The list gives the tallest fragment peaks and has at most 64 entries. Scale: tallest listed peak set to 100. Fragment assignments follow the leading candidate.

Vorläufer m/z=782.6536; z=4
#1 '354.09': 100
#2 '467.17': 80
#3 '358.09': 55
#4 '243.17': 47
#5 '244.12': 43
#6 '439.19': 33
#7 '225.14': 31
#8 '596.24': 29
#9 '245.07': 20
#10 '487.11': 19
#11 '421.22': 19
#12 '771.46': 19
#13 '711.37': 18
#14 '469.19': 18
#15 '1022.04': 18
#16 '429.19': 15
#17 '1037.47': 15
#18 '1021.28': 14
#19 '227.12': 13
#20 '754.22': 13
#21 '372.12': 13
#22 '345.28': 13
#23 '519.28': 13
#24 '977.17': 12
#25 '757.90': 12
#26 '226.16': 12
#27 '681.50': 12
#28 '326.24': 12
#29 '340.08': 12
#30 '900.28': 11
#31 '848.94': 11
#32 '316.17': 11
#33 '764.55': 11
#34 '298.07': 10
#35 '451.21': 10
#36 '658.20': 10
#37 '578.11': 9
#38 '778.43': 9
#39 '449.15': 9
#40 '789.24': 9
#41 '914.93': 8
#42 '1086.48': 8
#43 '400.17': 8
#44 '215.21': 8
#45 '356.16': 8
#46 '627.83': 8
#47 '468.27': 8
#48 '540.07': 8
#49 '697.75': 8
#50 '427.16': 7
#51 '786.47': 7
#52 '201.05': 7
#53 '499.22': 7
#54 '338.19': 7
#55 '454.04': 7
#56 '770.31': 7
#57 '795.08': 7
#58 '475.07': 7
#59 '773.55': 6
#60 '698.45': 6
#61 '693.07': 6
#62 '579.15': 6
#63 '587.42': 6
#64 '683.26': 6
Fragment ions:
| m/z | ion |
|---|---|
| 345.28 | y3 |
| 587.42 | y6 |
| 658.20 | y7 |
| 771.46 | y8 |
| 900.28 | y9 |
| 1037.47 | y10 |
| 519.28 | y10++ |
| 795.08 | y14++ |
| 681.50 | y19+++ |
| 914.93 | y25+++ |
| 201.05 | b2 |
| 499.22 | b5 |
| 1086.48 | b10 |
| 627.83 | b12++ |
| 770.31 | b15++ |
| 227.12 | y2-NH3 |
| 596.24 | b6-H2O |
| 778.43 | precursor-H2O++++ |
Interpretation: VTGKLDFTSHPALGDYQFLHEIAGNATPK - confident, 99%
Modifications: none
Elemental formula: C142H215N37O43
Monoisotopic mass: 3126.5774 Da
Explained intensity: 20%
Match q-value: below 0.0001
Protein match: Uncharacterized protein YxjH (yxjH, P42319)

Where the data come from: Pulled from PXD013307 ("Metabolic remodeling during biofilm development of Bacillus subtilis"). The sample analysed here came from Bacillus subtilis subsp. subtilis NCIB 3610 = ATCC 6051 = DSM 10. Sample conditions: strain: NCIB 3610; material: pellicle biofilm cells; time: 32 h. The enzyme used for digestion was trypsin. Fragmentation | HCD. Low-resolution MS/MS; allow 0.5 m/z on fragment masses.